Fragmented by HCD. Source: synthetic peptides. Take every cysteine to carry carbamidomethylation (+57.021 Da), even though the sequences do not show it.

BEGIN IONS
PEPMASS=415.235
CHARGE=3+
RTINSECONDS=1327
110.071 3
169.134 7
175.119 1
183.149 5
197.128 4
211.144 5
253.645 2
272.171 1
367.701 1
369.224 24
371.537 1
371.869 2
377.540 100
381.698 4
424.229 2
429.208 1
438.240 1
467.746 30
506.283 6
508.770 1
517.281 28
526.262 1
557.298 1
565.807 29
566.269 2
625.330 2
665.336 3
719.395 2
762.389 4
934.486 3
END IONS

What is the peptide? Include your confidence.
LPVSQNVHPPR - high, 99%

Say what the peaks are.
175.119 is y1, 272.171 is y2, 369.224 is y3, 506.283 is y4, 253.645 is y4²⁺, 719.395 is y6, 424.229 is y7²⁺, 934.486 is y8, 467.746 is y8²⁺, 517.281 is y9²⁺, 565.807 is y10²⁺, 377.540 is y10³⁺, 211.144 is b2, 438.240 is b8²⁺, 508.770 is y9-NH3²⁺, 557.298 is y10-NH3²⁺, 183.149 is a2, 169.134 is int(PV-CO), 197.128 is int(PV), 429.208 is int(VSQN), 526.262 is int(PVSQN), 625.330 is int(PVSQNV), 110.071 is H immonium